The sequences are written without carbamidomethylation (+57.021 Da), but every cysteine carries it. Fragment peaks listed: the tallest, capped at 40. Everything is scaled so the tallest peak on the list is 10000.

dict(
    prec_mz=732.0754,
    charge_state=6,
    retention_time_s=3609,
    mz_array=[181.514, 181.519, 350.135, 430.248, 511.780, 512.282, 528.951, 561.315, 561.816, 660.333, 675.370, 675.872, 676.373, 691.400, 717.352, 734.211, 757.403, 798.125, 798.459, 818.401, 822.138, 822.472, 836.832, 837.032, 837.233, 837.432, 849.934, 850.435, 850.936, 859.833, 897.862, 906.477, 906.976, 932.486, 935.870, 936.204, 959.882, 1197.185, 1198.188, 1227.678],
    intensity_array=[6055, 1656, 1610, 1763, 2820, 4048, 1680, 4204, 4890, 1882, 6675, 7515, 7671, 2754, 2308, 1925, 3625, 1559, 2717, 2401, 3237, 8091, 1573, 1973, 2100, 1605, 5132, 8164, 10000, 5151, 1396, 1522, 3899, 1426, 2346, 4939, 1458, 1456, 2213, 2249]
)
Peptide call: NRLHGLPAYVLDYADLIAPNLVEKPFLKPVVITGPTTGER (confidence 0.90)
Formula: C203H324N52O56 | Mass error: -0.4 ppm | Matched intensity: 54% | Backbone bonds with an ion: 11 of 39 | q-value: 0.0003 | Protein match: adenylate kinase (CHLRE_12g519950v5, A0A2K3D425) | Location: 521-560 | Protein's organism: Chlamydomonas reinhardtii | Measured neutral mass: 4386.409 Da | Order not shown by the fragments: N1-L6, P7-A8, L11-D12, Y13-D15, I17-A18, P19-I32, P35-R40
Identified fragments:
y6+: 660.333
y7+: 717.352
y8+: 818.401
y22+++: 798.125
b6+: 691.400
b8++: 430.248
b9++: 511.780
b10++: 561.315
b12++: 675.370
b15++: 849.934
b16++: 906.477
internal-DYA: 350.135
b10++ 13C: 561.816
b12++ 13C: 675.872
b12++ 13C2: 676.373
y22+++ 13C: 798.459
b15++ 13C: 850.435
b15++ 13C2: 850.936

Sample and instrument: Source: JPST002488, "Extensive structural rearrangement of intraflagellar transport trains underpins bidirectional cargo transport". Sample: Chlamydomonas reinhardtii. Deciliated cilia cross-linked in situ with 1 mM DSSO, acetone precipitated, reduced, alkylated, digested with trypsin/LysC, C18 desalted, fractionated by Superdex 30 size exclusion chromatography; Orbitrap Eclipse LC-MS with FAIMS at several compensation voltages. Recorded for this sample: strain: CC-4422 (dhc1b-3, mt+); genotype: dhc1b-3 temperature-sensitive dynein-2 heavy chain mutant; material: cilia; treatment: 34 °C for 10 hours, in situ DSSO cross-linking; medium: Tris-acetate-phosphate (TAP); extract: DSSO cross-linked peptides, size exclusion chromatography fraction; fraction: SEC B2. Peptides were generated by digestion with trypsin. The experiment used Orbitrap Eclipse as its mass spectrometer.